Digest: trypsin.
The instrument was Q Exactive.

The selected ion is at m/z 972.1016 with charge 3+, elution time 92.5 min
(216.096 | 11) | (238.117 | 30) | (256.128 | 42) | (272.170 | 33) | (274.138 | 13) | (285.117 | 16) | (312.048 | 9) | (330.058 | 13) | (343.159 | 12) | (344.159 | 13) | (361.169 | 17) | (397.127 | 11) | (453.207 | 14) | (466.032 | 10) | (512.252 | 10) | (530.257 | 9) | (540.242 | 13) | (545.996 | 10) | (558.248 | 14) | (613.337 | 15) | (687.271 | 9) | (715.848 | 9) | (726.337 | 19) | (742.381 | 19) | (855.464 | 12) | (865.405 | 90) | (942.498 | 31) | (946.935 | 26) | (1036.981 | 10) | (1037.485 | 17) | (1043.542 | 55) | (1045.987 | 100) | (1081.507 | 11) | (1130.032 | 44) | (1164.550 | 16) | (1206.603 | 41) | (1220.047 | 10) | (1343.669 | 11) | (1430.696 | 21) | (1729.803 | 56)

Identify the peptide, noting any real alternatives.
SSVSQS(ph)PAPTYPSDSHYTSLEQNVPR
Conf.: very strong

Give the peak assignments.
internal-SQ at 216.096, b3-H2O at 256.128, y2 at 272.170, b3 at 274.138, b4-H2O at 343.159, b4 at 361.169, internal-PAPTY at 530.257, b6-H3PO4 at 558.248, y5 at 613.337, internal-PSDSHY at 687.271, y12++ at 715.848, b8-H3PO4 at 726.337, y6 at 742.381, y7 at 855.464, y15++ at 865.405, y8 at 942.498, y16++ at 946.935, y18-H2O++ at 1036.981, y18-H2O++ 13C at 1037.485, y9 at 1043.542, y18++ at 1045.987, y19++ at 1081.507, y20++ at 1130.032, y21-H3PO4++ at 1164.550, y10 at 1206.603, y11 at 1343.669, y12 at 1430.696, y15 at 1729.803

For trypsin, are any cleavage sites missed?
None.

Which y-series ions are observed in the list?
y2, y5, y6, y7, y8, y9, y10, y11, y12, y15, y16, y18, y19 and y20.

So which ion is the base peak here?
m/z 1045.987 is identified as y18++, representing the last 18 residues (PTYPSDSHYTSLEQNVPR), charge 2+.

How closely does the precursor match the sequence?
A theoretical m/z of 972.1012 puts the error at +0.4 ppm.